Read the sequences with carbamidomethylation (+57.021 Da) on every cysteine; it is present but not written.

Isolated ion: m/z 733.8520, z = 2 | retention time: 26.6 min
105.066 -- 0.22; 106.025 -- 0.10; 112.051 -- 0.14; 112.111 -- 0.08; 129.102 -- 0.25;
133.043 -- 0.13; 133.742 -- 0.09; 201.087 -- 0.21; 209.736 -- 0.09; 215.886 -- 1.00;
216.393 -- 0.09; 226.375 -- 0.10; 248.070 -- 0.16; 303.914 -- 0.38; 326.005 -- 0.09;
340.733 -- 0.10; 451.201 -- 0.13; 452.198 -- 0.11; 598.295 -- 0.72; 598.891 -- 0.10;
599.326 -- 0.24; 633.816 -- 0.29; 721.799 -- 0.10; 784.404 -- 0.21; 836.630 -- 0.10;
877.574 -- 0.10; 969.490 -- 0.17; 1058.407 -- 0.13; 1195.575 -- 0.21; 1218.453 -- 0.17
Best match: AEAPEGQGQGPQAAR
Probability: 0.90
Could also be: none close
Calculated mass: 1465.6910 Da; Precursor error: -1.0 ppm; Backbone bonds with an ion: 5 of 14; Precursor neutral mass: 1465.689 Da
Peak labels:
598.295: y12++
633.816: y13++
599.326: y6
1195.575: y12
201.087: b2
784.404: y8
969.490: y10

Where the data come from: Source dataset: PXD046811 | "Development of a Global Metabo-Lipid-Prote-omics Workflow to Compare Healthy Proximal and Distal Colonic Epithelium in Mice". Sample organism: Mus musculus. Experimental condition: genotype: wild type; health: healthy. The peptides result from digestion with trypsin. The fragmentation method was HCD, and the measurements were made on Q Exactive HF-X.